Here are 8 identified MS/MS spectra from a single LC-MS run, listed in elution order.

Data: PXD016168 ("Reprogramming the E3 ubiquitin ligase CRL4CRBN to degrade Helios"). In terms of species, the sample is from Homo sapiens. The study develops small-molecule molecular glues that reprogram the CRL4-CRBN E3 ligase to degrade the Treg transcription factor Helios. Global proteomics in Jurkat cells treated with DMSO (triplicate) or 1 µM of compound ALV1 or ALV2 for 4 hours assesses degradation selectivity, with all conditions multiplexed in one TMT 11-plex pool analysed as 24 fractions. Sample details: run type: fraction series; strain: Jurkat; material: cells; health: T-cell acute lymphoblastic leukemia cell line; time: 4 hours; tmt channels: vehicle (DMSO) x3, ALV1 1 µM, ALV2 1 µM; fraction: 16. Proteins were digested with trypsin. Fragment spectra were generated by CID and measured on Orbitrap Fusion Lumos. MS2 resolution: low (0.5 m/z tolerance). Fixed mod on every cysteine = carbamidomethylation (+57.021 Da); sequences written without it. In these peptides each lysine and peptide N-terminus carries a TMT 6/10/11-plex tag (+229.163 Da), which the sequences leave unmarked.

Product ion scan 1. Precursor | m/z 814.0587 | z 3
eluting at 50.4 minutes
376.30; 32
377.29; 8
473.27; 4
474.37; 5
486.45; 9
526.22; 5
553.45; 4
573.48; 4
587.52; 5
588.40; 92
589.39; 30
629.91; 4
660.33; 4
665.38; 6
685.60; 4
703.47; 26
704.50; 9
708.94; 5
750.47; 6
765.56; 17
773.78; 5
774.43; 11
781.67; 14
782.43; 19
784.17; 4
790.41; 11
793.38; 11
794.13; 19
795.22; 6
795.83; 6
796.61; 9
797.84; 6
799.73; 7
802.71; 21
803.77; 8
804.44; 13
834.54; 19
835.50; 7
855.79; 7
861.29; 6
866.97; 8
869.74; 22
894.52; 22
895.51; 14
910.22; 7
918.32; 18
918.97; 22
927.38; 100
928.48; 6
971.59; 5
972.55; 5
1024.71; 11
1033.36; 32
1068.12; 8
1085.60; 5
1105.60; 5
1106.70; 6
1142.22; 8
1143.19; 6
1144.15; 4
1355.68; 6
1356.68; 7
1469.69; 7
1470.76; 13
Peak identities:
y1	376.30
y3	588.40
y4	703.47
y5	834.54
y6	971.59
y6²⁺	486.45
y7	1085.60
b1	377.29
b5	793.38
b6	894.52
b8	1105.60
b8²⁺	553.45
b10	1355.68
b11	1469.69
b13²⁺	869.74
b14²⁺	927.38
b16²⁺	1033.36
y2-H2O	473.27
y2-NH3	474.37
y3 13C	589.39
y4 13C	704.50
y5 13C	835.50
b6 13C	895.51
Putative peptide: FTNSNTPNSYNHMDPDK
Probability: 0.99
Modified residues: only the fixed ones; Precursor error: +0.5 ppm; Protein: Torsin-1A-interacting protein 1 (TOR1AIP1, Q5JTV8); Neutral mass: 2439.154 Da

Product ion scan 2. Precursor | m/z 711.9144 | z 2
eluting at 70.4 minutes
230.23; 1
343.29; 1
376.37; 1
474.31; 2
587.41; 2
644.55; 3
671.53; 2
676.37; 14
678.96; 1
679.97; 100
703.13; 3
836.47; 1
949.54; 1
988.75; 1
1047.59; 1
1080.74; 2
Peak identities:
y1	376.37
b1	343.29
b2	474.31
b3	587.41
b7	1047.59
precursor-H2O²⁺	703.13
Putative peptide: LMLQM(ox)NAK
Probability: 0.90
Modified residues: oxidation on M5; Precursor error: +0.2 ppm; Protein: M-phase phosphoprotein 6 (MPHOSPH6, Q99547); Neutral mass: 1421.814 Da

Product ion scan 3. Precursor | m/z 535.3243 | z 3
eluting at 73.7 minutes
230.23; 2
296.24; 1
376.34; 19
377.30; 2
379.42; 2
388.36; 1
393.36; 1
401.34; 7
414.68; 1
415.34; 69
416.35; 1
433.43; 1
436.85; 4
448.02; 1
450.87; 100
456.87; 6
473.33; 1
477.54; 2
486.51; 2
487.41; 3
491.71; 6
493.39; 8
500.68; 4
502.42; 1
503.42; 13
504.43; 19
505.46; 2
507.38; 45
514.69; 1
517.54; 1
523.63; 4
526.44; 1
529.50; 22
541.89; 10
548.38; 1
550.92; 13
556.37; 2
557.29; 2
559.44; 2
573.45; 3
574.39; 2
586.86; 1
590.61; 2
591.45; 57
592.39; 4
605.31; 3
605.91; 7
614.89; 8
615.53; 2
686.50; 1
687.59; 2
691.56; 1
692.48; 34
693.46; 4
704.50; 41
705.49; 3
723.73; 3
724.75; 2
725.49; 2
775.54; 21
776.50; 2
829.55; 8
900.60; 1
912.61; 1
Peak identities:
y1	376.34
y2	504.43
y3	591.45
y4	704.50
y5	775.54
y6²⁺	456.87
b4	692.48
b5	829.55
b5²⁺	415.34
b6²⁺	450.87
b7²⁺	507.38
b8²⁺	550.92
b9²⁺	614.89
y2-NH3	487.41
y3-H2O	573.45
b8-H2O²⁺	541.89
b9-H2O²⁺	605.91
y1 13C	377.30
y2 13C	505.46
y3 13C	592.39
b4 13C	693.46
y4 13C	705.49
y5 13C	776.50
Putative peptide: SVIYHALSQK
Probability: 0.99
Modified residues: only the fixed ones; Precursor error: +0.7 ppm; Protein: Ribonuclease P protein subunit p29 (POP4, O95707); Neutral mass: 1602.951 Da

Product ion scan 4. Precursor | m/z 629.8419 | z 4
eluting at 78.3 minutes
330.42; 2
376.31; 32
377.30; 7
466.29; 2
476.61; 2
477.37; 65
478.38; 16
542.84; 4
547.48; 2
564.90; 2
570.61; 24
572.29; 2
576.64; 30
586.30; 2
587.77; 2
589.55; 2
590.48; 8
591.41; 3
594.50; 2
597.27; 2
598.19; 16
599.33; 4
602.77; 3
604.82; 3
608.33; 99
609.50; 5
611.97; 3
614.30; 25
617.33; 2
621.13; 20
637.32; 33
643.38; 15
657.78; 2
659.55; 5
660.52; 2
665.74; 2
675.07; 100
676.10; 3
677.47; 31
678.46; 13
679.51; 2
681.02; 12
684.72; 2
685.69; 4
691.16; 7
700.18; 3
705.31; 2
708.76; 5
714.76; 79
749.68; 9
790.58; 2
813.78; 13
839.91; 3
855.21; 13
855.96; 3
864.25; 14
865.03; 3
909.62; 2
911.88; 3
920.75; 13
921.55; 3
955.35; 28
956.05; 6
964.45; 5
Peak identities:
y1	376.31
y2	477.37
y3	590.48
y4	677.47
b4	643.38
b9²⁺	621.13
b11²⁺	749.68
b12²⁺	813.78
b13²⁺	864.25
b14²⁺	920.75
y4-H2O	659.55
b13-H2O²⁺	855.21
y1 13C	377.30
y2 13C	478.38
y3 13C	591.41
y4-H2O 13C	660.52
y4 13C	678.46
Putative peptide: DQVAIHEAM(ox)EQQTISITK
Probability: 0.99
Modified residues: oxidation on M9; Precursor error: +1.1 ppm; Protein: DNA replication licensing factor MCM6 (MCM6, Q14566); Neutral mass: 2515.338 Da

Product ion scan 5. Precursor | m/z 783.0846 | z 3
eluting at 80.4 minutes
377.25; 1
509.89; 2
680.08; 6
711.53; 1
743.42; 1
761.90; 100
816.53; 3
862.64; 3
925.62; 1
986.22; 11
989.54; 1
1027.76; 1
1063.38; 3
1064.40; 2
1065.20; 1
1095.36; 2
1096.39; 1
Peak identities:
y5	862.64
y9²⁺	680.08
y12²⁺	816.53
y15²⁺	986.22
b7	989.54
Putative peptide: M(ox)PIEGSENPERPFLEK
Probability: 0.90
Modified residues: oxidation on M1; Precursor error: +1.0 ppm; Protein: Cyclin-T1 (CCNT1, O60563); Neutral mass: 2346.232 Da

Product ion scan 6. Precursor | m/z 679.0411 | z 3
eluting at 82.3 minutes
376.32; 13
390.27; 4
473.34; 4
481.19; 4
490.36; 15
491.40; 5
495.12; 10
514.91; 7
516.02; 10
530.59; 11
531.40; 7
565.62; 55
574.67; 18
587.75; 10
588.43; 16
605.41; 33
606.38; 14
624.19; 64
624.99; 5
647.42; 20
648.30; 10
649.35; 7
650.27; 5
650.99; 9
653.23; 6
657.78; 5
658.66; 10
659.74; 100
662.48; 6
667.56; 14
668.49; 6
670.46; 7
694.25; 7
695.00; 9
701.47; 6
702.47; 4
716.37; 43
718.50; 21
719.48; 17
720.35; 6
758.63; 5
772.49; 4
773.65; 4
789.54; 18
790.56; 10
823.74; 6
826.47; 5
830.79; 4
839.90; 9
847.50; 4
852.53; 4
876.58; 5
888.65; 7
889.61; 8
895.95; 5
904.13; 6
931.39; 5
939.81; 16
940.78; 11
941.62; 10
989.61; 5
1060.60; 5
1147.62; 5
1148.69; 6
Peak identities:
y1	376.32
y2	490.36
y3	605.41
y4	718.50
y5	789.54
y6	888.65
b10	1147.62
b10²⁺	574.67
b11²⁺	624.19
b12²⁺	659.74
b13²⁺	716.37
y2-NH3	473.34
y3-NH3	588.43
y4-NH3	701.47
y5-NH3	772.49
b9-H2O²⁺	516.02
b10-H2O²⁺	565.62
y2 13C	491.40
y3 13C	606.38
y5 13C	790.56
Putative peptide: LDNSSSGASVVAIDNK
Probability: 0.90
Modified residues: only the fixed ones; Precursor error: +0.8 ppm; Protein: Isoform 2 of TSC22 domain family protein 1 (TSC22D1, Q15714-2); Neutral mass: 2034.101 Da

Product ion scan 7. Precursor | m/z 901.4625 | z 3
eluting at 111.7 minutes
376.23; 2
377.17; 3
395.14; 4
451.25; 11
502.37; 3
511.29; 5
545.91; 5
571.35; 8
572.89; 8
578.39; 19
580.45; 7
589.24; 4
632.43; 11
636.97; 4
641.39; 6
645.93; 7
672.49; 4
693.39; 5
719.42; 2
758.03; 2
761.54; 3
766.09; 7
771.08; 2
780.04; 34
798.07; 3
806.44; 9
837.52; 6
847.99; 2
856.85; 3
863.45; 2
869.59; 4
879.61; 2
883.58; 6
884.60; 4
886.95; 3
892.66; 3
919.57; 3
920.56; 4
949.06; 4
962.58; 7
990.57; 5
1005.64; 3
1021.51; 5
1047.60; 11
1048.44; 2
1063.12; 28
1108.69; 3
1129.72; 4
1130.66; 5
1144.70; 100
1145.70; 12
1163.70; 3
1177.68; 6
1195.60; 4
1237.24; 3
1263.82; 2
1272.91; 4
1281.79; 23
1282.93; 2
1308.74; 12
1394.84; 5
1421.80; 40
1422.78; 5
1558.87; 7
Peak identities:
y5	578.39
y6	693.39
y8	919.57
y9	990.57
y10	1047.60
y11	1144.70
y11²⁺	572.89
y12	1281.79
y12²⁺	641.39
y13	1394.84
y15²⁺	798.07
y26²⁺	1163.70
b7	719.42
b9	863.45
b11	1021.51
b12	1108.69
b13	1195.60
b14	1308.74
b15	1421.80
b16	1558.87
b16²⁺	780.04
b21²⁺	1005.64
b22²⁺	1063.12
y12-H2O	1263.82
b14-H2O²⁺	645.93
y7 or b8	806.44
y10 13C	1048.44
y11 13C	1145.70
y12 13C	1282.93
b15 13C	1422.78
Putative peptide: FGGGGGGSGGTSSLIHPGALLDSQSTR
Probability: 0.99
Modified residues: only the fixed ones; Precursor error: +1.3 ppm; Protein: Meiosis regulator and mRNA stability factor 1 (MARF1, Q9Y4F3); Neutral mass: 2701.366 Da

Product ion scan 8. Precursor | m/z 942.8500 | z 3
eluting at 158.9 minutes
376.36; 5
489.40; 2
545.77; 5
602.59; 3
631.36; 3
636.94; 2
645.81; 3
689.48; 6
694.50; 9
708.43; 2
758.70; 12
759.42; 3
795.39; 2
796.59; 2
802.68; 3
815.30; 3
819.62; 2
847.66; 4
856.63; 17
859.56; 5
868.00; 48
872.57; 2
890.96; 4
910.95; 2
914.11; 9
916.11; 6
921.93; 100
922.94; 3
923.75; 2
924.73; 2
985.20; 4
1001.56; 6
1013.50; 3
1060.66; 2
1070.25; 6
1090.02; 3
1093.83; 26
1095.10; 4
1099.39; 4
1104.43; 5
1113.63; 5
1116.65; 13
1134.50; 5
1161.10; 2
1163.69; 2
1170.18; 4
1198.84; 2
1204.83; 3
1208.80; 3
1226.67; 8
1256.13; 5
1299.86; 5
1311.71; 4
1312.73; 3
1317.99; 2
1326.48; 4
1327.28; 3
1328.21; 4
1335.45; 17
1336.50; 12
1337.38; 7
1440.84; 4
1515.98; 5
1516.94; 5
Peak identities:
y1	376.36
y3	847.66
y6	1204.83
y7	1317.99
y9	1515.98
y9²⁺	758.70
y10²⁺	815.30
b4	708.43
b5	795.39
b10	1311.71
y7-H2O	1299.86
b10 13C	1312.73
y9 13C	1516.94
Putative peptide: EAMFSAGM(ox)QLPTLDEINKK
Probability: 0.90
Modified residues: oxidation on M8; Precursor error: +0.2 ppm; Protein: RNA polymerase-associated protein RTF1 homolog (RTF1, Q92541); Neutral mass: 2825.528 Da